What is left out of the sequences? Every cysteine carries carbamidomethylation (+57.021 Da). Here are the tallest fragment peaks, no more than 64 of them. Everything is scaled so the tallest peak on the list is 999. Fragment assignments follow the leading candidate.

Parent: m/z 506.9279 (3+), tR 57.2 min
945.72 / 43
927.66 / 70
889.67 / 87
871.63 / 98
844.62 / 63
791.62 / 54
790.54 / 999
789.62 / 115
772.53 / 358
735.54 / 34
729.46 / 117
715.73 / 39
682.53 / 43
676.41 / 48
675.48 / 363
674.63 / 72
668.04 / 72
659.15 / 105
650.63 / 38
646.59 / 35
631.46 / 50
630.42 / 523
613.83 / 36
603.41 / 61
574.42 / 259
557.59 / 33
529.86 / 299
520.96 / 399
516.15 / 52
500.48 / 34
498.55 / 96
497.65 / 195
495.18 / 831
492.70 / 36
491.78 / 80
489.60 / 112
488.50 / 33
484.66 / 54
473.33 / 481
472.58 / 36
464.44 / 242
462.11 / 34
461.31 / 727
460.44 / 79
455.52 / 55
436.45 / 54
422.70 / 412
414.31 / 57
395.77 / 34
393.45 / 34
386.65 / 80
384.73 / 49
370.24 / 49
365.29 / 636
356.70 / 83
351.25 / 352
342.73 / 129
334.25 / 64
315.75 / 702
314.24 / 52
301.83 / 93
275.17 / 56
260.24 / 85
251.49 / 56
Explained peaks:
| m/z | ion |
|---|---|
| 314.24 | y2 +ER[Label:13C(6)15N(4)] |
| 461.31 | y3 +F |
| 574.42 | y4 +I |
| 675.48 | y5 +T |
| 790.54 | y6 +D |
| 395.77 | y6(2+) |
| 889.67 | y7 +V |
| 275.17 | b2 +HH |
| 630.42 | b5 +LNQ |
| 315.75 | b5(2+) |
| 729.46 | b6 +V |
| 365.29 | b6(2+) |
| 844.62 | b7 +D |
| 422.70 | b7(2+) |
| 473.33 | b8(2+) +T |
| 529.86 | b9(2+) +I |
| 603.41 | b10(2+) +F |
| 668.04 | b11(2+) +E |
| 464.44 | b8-H2O(2+) |
| 520.96 | b9-H2O(2+) |
| 659.15 | b11-H2O(2+) |
| 462.11 | y3 M+1 |
| 631.46 | b5 M+1 |
| 676.41 | y5 M+1 |
| 791.62 | y6 M+1 |
Putative peptide: HHLNQVDTIFER[Label:13C(6)15N(4)]
Estimated probability: 99%
Modified residues: a heavy SILAC label on R12
Elemental formula: C60[13C]6H101N17[15N]4O20
Theoretical neutral mass: 1517.7614 Da
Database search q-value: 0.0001
Protein match: Adenylosuccinate lyase (purB, Q99SX9)
Residues: 416-427
Protein's organism: Staphylococcus aureus
Precursor neutral mass: 1517.762 Da

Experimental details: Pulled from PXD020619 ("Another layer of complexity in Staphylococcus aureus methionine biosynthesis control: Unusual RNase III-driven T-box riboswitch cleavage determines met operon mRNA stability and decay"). Sample organism: Staphylococcus aureus subsp. aureus str. Newman. The protease used was trypsin. Fragmentation mode: CID. The fragment scans are low resolution (about ±0.5 m/z).